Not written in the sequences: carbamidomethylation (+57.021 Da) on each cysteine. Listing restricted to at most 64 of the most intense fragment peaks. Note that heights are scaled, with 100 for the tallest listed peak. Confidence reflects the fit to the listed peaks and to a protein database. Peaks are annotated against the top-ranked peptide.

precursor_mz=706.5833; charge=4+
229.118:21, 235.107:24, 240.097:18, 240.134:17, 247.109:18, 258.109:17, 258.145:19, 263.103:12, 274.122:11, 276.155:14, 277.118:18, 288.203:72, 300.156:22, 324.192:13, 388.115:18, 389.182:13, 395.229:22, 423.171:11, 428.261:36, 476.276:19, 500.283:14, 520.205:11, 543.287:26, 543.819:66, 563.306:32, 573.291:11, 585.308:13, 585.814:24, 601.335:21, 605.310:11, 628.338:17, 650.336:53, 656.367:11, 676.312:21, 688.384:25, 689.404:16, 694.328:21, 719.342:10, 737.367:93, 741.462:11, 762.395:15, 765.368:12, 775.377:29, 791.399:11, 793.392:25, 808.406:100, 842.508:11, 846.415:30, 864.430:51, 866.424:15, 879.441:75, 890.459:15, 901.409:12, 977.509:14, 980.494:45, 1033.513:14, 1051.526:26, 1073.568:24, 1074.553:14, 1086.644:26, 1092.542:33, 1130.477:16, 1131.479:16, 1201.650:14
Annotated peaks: {"276.155": "y2", "476.276": "y4", "563.306": "y5", "650.336": "y6", "737.367": "y7", "808.406": "y8", "879.441": "y9", "980.494": "y10", "1051.526": "y11", "258.145": "b2", "694.328": "b5", "793.392": "b6", "864.430": "b7", "977.509": "b8", "1092.542": "b9", "1033.513": "y11-H2O", "240.134": "b2-H2O", "676.312": "b5-H2O", "775.377": "b6-H2O", "846.415": "b7-H2O", "229.118": "internal-LD", "235.107": "internal-DF-CO", "240.097": "internal-EQ-H2O", "258.109": "internal-EQ", "263.103": "internal-DF", "274.122": "internal-LC", "277.118": "internal-FE", "300.156": "internal-ALD", "423.171": "internal-CYV", "520.205": "internal-DFEQ"}
ID: EKLCYVALDFEQEM[+15.9949]ATAASSSSLEK
Match probability: 99%
Mods: oxidation on M14 | Formula: C120H191N29O45S2 | Calculated monoisotopic mass: 2822.2990 Da | Precursor error: +1.8 ppm | Matched intensity: 57% | Precursor neutral mass: 2822.304 Da | Stretches of unproven order: E1-K2, L3-Y5, F10-M14, S22-L23, E24-K25

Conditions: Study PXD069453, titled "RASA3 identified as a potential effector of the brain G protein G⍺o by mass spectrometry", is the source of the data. The sample originates from Mus musculus. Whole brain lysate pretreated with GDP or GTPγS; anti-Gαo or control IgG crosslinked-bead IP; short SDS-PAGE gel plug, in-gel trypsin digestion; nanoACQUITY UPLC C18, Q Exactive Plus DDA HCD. Sample details: material: whole brain lysate immunoprecipitate; treatment: anti-Gαo IP, GDP; dose: 100 µM nucleotide; extract: gel plug in-gel tryptic digest. Digested with trypsin. Data were collected with HCD fragmentation on Q Exactive Plus.